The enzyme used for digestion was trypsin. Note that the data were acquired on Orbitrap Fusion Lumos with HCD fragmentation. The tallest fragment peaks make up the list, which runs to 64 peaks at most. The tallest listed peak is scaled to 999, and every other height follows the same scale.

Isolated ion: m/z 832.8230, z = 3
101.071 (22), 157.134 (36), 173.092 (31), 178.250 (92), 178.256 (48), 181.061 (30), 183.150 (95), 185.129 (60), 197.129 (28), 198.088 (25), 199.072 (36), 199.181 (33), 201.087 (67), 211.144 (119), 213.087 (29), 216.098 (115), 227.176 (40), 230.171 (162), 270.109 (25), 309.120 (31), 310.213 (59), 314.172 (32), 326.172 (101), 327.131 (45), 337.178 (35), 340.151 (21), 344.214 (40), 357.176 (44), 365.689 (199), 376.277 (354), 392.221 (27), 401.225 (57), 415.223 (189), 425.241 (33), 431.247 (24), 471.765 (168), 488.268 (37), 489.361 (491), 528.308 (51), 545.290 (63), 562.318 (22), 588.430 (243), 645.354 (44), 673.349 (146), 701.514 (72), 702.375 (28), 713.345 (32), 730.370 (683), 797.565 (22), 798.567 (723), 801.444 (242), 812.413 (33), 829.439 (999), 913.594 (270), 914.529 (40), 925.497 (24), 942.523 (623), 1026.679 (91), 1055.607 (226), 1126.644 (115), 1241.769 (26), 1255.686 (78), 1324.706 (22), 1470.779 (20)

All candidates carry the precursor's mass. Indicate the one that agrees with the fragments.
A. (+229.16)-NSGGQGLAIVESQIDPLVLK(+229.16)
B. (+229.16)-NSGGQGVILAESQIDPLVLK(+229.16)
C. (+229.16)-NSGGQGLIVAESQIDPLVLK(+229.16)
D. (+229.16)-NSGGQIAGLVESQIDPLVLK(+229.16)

B. Ion matches (b and y): 17 for A, 20 for B, 18 for C and 16 for D.

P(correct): 99%
Matched peaks:
829.439  b7
798.567  y5
730.370  b6
942.523  b8
489.361  y2
376.277  y1
913.594  y6
588.430  y3
801.444  a7
1055.607  b9
230.171  tag ion
673.349  b5
211.144  PL internal
216.098  SQ internal
1126.644  b10
326.172  IDP internal
183.150  PL-CO internal
1026.679  y7
1255.686  b11
701.514  y4
201.087  AE internal
545.290  b4
185.129  LA internal
310.213  PLV internal
357.176  QID internal
645.354  a5
227.176  IL internal
344.214  b1
914.529  a8
488.268  b3
157.134  LA-CO internal
425.241  DPLV internal
199.181  IL-CO internal
812.413  b7-NH3
314.172  LAE internal
713.345  b6-NH3
173.092  AE-CO internal
213.087  DP internal
702.375  a6
1241.769  y9
198.088  SQ-H2O internal
431.247  b2
925.497  b8-NH3
101.071  immonium Q
1324.706  b12-H2O
1470.779  b13